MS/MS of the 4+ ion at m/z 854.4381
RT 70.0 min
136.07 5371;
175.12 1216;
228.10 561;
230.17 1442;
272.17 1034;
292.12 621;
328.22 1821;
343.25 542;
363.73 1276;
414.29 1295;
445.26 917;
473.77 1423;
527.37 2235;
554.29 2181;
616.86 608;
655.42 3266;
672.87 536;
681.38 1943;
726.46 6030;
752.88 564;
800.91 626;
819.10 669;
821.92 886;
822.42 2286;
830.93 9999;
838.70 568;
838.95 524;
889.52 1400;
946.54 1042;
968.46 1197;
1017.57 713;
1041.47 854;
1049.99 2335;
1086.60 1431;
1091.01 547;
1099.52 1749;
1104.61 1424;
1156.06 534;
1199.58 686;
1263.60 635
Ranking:
* [TMT6plex]-LAIQAYGASIVYC[Carbamidomethyl]DPSDESREK[TMT6plex]VTQR [99%]
Modified residues: a TMT 6/10/11-plex tag on the N-terminus, carbamidomethylation on C13 and a TMT 6/10/11-plex tag on K22
Molecular formula: C142[13C]8H242N38[15N]2O48S
Theoretical neutral mass: 3413.7655 Da
Share of listed intensity explained: 85%
Backbone bonds with an ion: 16 of 25
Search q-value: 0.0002
Taxon: Mus musculus
Neutral mass: 3413.723 Da
Order not fixed by the main ion series: C13-D14, P15-D17, S19-Q25
Annotated peaks:
136.07 5371 = immonium Y;
175.12 1216 = y1;
228.10 561 = unassigned;
230.17 1442 = whole tag;
272.17 1034 = unassigned;
292.12 621 = internal AYG;
328.22 1821 = unassigned;
343.25 542 = b1;
363.73 1276 = unassigned;
414.29 1295 = b2;
445.26 917 = unassigned;
473.77 1423 = unassigned;
527.37 2235 = b3;
554.29 2181 = y12+++;
616.86 608 = y8++;
655.42 3266 = b4;
672.87 536 = y9-NH3++;
681.38 1943 = y9++;
726.46 6030 = b5;
752.88 564 = unassigned;
800.91 626 = unassigned;
819.10 669 = unassigned;
821.92 886 = y12-H2O++;
822.42 2286 = y12-NH3++;
830.93 9999 = y12++;
838.70 568 = unassigned;
838.95 524 = unassigned;
889.52 1400 = b6;
946.54 1042 = b7;
968.46 1197 = y14++;
1017.57 713 = b8;
1041.47 854 = y15-NH3++;
1049.99 2335 = y15++;
1086.60 1431 = b9-H2O;
1091.01 547 = y16-NH3++;
1099.52 1749 = y16++;
1104.61 1424 = b9;
1156.06 534 = y17++;
1199.58 686 = y18++;
1263.60 635 = y20++

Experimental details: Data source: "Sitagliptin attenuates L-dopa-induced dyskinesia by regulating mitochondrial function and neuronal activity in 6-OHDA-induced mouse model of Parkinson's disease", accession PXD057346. The sample comes from Mus musculus. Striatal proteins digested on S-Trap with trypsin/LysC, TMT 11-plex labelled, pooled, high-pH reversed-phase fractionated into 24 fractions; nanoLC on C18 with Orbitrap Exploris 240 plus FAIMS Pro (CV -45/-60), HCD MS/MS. The sample: run type: fraction series; material: striatum; mixed conditions: vehicle + L-dopa and sitagliptin + L-dopa; fraction: fraction 09. Enzyme used for proteolysis: trypsin. Instrument and fragmentation method: Orbitrap Exploris 240, HCD.